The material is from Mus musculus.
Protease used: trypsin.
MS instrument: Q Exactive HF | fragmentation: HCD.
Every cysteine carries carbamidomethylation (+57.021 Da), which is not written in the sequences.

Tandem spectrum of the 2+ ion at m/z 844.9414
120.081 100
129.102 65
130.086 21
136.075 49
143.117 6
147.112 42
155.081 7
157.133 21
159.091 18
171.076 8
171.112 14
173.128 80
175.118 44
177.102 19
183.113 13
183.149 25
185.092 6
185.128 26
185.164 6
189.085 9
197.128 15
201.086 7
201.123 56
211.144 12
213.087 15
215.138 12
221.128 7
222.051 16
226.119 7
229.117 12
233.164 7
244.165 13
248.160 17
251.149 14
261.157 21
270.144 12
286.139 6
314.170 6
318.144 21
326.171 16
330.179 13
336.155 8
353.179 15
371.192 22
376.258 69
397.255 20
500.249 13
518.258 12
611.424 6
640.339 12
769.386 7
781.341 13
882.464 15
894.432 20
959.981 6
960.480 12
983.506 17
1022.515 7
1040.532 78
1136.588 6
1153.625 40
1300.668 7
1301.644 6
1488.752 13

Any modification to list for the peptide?
No modifications to list.

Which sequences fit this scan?
* SISTFLGTLENEHLK - 0.99

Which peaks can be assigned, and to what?
y1 147.112 | y3 397.255 | y5 640.339 | y6 769.386 | y7 882.464 | y8 983.506 | y9 1040.532 | y10 1153.625 | y13 1488.752 | b2 201.123 | y1-H2O 129.102 | y1-NH3 130.086 | y9-H2O 1022.515 | y10-NH3 1136.588 | b2-H2O 183.113 | b3-H2O 270.144 | b4-H2O 371.192 | b5-H2O 518.258 | a2 173.128 | int(LG-CO) 143.117 | int(ST-H2O) 171.076 | int(LG) 171.112 | int(ST) 189.085 | int(TL-H2O) 197.128 | int(TL) 215.138 | int(FL-CO) 233.164 | int(HL) 251.149 | int(FL) 261.157 | int(STF-H2O) 318.144 | int(STF) 336.155 | Imm-F 120.081

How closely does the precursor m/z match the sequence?
Error -5.8 ppm vs. calculated m/z 844.9463.

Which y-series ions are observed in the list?
y1, y3, y5, y6, y7, y8, y9, y10 and y13.

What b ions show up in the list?
b2.